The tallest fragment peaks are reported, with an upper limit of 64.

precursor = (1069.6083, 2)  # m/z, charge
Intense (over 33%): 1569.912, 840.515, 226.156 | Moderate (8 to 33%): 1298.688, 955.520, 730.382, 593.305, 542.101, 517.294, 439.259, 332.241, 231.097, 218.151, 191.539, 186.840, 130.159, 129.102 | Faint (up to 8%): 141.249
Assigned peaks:
  129.10 y1-18
  218.15 y2
  226.16 int. PK
  231.10 b2
  517.29 y5
  593.31 b10(2+)
  840.52 y8
  1298.69 b11
  1569.91 y14
Matches:
#1 TELPKPIYENIPLIDAIAK (0.90)
Chemical formula: C100H164N22O29; Mass error: -0.7 ppm; Matched intensity: 72%; Bonds covered: 6 of 18; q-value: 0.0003; Protein match: Uncharacterized protein LOC113494126 isoform X1 (LOC113494126, A0A7E5VIJ3); Location: 3956-3974

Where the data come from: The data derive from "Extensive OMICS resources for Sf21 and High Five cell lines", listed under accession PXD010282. Organisms in this study: Spodoptera frugiperda and Trichoplusia ni. Recorded for this sample: strain: High Five; material: cells; extract: tryptic peptides, high pH reversed-phase prefractionated; method: MaxQuant Andromeda peak list, HCD FTMS. Proteolytic enzyme: trypsin. Fragments with a clear isotope pattern were recalculated as singly charged ions.